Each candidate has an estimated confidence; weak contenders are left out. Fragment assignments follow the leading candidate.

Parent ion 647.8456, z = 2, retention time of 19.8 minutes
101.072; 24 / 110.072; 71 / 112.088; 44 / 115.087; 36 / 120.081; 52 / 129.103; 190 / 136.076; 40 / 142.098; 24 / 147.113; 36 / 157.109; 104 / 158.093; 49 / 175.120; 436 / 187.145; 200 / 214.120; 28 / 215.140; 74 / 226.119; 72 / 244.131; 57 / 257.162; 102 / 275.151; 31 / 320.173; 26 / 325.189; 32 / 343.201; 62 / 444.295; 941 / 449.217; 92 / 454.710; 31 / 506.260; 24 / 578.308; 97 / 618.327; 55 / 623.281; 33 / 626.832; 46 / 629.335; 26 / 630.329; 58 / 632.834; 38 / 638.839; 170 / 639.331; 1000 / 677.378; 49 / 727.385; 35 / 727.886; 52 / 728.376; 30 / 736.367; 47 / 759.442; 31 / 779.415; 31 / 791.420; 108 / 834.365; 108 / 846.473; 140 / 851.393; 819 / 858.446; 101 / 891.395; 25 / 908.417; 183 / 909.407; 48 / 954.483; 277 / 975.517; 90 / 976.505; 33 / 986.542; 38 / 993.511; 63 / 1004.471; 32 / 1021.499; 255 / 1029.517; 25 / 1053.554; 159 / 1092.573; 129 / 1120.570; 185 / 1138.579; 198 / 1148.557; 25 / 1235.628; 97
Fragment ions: 175.12 -> y1; 444.30 -> y4; 759.44 -> y7; 846.47 -> y8; 975.52 -> y9; 1138.58 -> y10; 320.17 -> b2; 449.22 -> b3; 623.28 -> b5; 736.37 -> b6; 851.39 -> b7; 908.42 -> b8; 454.71 -> b8^2+; 1021.50 -> b9; 1120.57 -> b10; 157.11 -> y1-H2O; 158.09 -> y1-NH3; 257.16 -> y2-NH3; 834.37 -> b7-NH3; 891.40 -> b8-NH3; 1004.47 -> b9-NH3; 993.51 -> a9; 1092.57 -> a10; 638.84 -> parent-H2O^2+; 639.33 -> parent-NH3^2+; 112.09 -> imm. R-NH3; 136.08 -> imm. Y
Leading candidate: RYESSIDGLVR (prob. 0.99)
PTMs: none; Theoretical neutral mass: 1293.6677 Da; Precursor error: +6.9 ppm; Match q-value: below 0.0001; From protein: 5-formaminoimidazole-4-carboxamide-1-(beta)-D-ribofuranosyl 5'-monophosphate synthetase (purP, Q6LXH8); Protein positions: 228-238; Observed mass: 1293.677 Da
Another precursor seems to contribute: DKVYNVAFGQR, charge 2, m/z 648.84; its peaks: 244.13 -> b2; 343.20 -> b3; 506.26 -> b4; 578.31 -> y5; 677.38 -> y6; 791.42 -> y7; 954.48 -> y8; 1053.55 -> y9

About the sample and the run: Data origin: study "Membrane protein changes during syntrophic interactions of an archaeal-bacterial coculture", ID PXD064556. Species listed for the study: Nitratidesulfovibrio vulgaris str. Hildenborough and Methanococcus maripaludis S2. Recorded for this sample: material: whole cells; medium: CCMA medium, anaerobic, 37 °C; time: stationary phase. Digestion enzyme: trypsin. Mass spectrometer Orbitrap Exploris 480, fragmentation HCD.